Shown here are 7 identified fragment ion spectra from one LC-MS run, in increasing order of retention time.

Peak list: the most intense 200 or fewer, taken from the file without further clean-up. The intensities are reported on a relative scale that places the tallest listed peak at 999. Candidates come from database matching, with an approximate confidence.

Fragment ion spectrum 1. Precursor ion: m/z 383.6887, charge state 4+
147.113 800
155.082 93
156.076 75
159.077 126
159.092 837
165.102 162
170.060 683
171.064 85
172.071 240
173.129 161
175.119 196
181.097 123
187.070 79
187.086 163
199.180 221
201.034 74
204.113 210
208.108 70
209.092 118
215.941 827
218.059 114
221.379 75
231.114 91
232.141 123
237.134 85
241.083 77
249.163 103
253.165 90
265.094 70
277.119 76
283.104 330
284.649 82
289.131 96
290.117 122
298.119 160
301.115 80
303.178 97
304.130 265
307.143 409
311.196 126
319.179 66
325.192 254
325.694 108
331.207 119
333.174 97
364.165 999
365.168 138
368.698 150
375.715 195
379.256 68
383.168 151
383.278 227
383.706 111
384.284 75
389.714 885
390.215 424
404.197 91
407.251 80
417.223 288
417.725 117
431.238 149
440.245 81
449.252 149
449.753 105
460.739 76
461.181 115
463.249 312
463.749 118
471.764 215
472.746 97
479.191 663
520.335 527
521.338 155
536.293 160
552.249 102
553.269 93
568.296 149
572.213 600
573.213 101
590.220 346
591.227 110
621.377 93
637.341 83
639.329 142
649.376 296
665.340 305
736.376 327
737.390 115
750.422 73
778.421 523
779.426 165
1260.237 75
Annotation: y1 147.113, a2 199.180, y2-H2O 289.131, y2-NH3 290.117, int. QDG 301.115, y5^2+ 304.130, y2 307.143, b5^2+ 325.192, b5^2+ M+1 325.694, y3 364.165, y3 M+1 365.168, b6^2+ 389.714, b6^2+ M+1 390.215, int. LRH 407.251, y4-H2O 461.181, b7^2+ 463.249, b7^2+ M+1 463.749, y4 479.191, b4 520.335, b4 M+1 521.338, int. LRHE 536.293, int. RHEE 552.249, y5-NH3 590.220, y5-NH3 M+1 591.227, b5 649.376, a6 750.422, b6 778.421, b6 M+1 779.426
Putative peptide: ILRHEEFQDGC(+57.02)K 0.99
Molecular formula: C65H102N20O21S; Cleavages seen: 8 of 11; Neutral mass: 1530.726 Da

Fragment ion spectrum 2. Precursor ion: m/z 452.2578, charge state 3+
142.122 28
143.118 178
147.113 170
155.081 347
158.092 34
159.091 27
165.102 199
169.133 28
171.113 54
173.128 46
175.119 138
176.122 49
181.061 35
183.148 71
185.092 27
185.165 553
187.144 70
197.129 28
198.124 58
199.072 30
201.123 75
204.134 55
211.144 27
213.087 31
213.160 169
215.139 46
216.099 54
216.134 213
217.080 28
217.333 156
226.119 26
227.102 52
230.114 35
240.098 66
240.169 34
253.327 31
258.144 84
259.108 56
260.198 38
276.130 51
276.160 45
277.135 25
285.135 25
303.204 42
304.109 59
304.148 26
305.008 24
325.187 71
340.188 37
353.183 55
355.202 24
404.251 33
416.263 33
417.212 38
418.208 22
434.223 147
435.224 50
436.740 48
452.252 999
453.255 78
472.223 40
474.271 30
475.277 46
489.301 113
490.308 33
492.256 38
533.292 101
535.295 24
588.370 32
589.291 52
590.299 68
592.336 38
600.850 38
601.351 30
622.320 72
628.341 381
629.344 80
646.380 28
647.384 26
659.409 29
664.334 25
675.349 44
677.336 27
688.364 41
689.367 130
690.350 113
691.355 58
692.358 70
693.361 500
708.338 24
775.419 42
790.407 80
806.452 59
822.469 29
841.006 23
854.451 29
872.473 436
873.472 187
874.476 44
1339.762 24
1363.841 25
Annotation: y1 147.113, b2 155.081, a3 240.169, y2-H2O 258.144, y2 276.160, int. PEL 340.188, b4 355.202, y4 434.223, y4 M+1 435.224, y8^2+ 436.740, y5 533.292, y10-H2O^2+ 535.295, y11-NH3^2+ 592.336, y11^2+ 600.850, y11^2+ M+1 601.351, y6 646.380, b7-NH3 692.358, y7 775.419, b8 822.469, y8-H2O 854.451, y8 872.473, y8 M+1 873.472, y8 M+2 874.476
Putative peptide: GPISKPELVGTEK 0.99
Molecular formula: C60H103N15O20; Cleavages seen: 9 of 12; Neutral mass: 1353.752 Da

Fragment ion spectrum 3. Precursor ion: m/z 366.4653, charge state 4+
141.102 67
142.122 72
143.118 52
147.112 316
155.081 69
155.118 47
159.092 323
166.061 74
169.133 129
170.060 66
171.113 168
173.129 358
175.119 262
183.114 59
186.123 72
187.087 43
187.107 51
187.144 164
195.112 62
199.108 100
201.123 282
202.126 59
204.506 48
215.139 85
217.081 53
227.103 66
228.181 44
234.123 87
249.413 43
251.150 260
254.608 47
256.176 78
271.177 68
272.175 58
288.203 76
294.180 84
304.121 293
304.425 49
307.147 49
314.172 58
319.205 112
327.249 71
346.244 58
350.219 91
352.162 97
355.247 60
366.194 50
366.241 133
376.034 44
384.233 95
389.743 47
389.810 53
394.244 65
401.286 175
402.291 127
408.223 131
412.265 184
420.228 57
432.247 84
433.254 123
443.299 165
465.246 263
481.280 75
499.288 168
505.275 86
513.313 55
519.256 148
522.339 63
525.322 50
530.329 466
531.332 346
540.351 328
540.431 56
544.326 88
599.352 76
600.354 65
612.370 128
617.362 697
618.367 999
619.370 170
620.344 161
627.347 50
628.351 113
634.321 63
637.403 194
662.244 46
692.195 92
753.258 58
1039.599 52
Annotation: Imm-W 159.092, y1 175.119, a2 228.181, b2 256.176, y2 272.175, a3 327.249, b3 355.247, y7^2+ 389.743, b4 412.265, b8^2+ 420.228, y8^2+ 433.254, y4 525.322
Putative peptide: RVVGWSGPVPRPR 0.90
Molecular formula: C66H107N23O15; Cleavages seen: 9 of 12; Neutral mass: 1461.832 Da

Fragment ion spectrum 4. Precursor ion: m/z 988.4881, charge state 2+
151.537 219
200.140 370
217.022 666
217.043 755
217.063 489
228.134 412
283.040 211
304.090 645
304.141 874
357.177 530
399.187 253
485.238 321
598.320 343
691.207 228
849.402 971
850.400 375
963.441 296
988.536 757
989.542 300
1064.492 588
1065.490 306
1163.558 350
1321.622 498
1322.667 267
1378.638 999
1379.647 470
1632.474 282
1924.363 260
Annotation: a2 200.140, b2 228.134, b3 357.177, b4 485.238, b5 598.320, y9 849.402, y9 M+1 850.400, y10 963.441, y11 1064.492, y11 M+1 1065.490, y12 1163.558, y14 1321.622, y15 1378.638, y15 M+1 1379.647
Putative peptide: NLEQLGGTVTNPGSSGTTSR 0.90
Molecular formula: C79H134N26O33; Cleavages seen: 9 of 19; Neutral mass: 1974.962 Da

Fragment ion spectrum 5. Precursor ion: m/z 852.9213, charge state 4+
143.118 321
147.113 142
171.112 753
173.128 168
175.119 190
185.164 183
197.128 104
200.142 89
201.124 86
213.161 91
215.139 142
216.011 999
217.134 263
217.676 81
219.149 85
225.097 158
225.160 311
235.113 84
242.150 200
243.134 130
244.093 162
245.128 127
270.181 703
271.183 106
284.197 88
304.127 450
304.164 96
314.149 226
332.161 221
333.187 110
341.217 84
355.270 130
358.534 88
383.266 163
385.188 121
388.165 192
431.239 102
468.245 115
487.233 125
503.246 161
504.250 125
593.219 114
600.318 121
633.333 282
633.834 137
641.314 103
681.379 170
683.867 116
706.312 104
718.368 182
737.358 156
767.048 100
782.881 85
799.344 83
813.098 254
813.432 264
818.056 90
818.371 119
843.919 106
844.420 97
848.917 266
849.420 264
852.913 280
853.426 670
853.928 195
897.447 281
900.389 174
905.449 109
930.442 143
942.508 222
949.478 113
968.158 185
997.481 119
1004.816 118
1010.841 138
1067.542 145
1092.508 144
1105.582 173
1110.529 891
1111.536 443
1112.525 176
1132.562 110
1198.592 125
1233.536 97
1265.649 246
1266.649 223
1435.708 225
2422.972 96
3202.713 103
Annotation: y1 175.119, int. PFS-H2O 314.149, int. PFS 332.161, y4 431.239, int. YEPI 503.246, y12^2+ 633.333, y12^2+ M+1 633.834, y6 681.379, y13^2+ 683.867, y14-H2O^2+ 718.368, int. PHYEPI 737.358, y22^3+ 767.048, y15-H2O^2+ 782.881, y16^2+ 848.917, y16^2+ M+1 849.420, precursor^4+ 852.913, y8 897.447, b7 900.389, y17^2+ 905.449, y10 1067.542, b9-H2O 1092.508, b9 1110.529, b9 M+1 1111.536, b20-NH3^2+ 1112.525, y12 1265.649, y12 M+1 1266.649, y14-H2O 1435.708
Putative peptide: EMLPHYEPIPFSASLNESTPTGITDHIAQGR 0.90
Molecular formula: C150H230N40O49S; Cleavages seen: 11 of 30; Neutral mass: 3407.656 Da

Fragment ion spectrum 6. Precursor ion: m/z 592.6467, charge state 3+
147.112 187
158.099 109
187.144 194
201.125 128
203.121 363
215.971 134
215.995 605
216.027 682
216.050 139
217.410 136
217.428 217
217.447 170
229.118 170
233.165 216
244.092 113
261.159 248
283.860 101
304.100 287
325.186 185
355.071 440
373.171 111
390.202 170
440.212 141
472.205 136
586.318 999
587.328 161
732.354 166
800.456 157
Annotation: y1 147.112, a2 233.165, b2 261.159, int. PVQ 325.186, y3-NH3 373.171, y3 390.202, int. PVQD 440.212, int. LDQD 472.205, y5 586.318, b6 732.354, y7 800.456
Putative peptide: LFLDQDLMTLPVQDK 0.90
Molecular formula: C80H130N18O25S; Cleavages seen: 6 of 14; Neutral mass: 1774.918 Da

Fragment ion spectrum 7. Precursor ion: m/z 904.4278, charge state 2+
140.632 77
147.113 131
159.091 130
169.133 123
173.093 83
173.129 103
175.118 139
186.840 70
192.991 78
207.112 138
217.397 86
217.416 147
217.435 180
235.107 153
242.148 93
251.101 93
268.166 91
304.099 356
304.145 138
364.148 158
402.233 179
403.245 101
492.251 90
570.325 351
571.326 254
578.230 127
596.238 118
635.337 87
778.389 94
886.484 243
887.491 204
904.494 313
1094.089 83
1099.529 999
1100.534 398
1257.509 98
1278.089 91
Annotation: y1 175.118, a2 207.112, b2 235.107, b3 364.148, b5-H2O 578.230, b5 596.238, y8 1099.529, y8 M+1 1100.534
Putative peptide: SFEMTIPQFQNFYR 0.90
Molecular formula: C84H118N20O23S; Cleavages seen: 5 of 13; Neutral mass: 1806.841 Da

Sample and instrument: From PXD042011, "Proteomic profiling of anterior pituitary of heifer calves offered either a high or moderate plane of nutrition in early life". The sample under study is from Bos taurus. The sample: material: anterior pituitary; time: 21 weeks of age. Enzyme used for proteolysis: trypsin. Acquisition details: instrument Q Exactive HF, fragmentation HCD.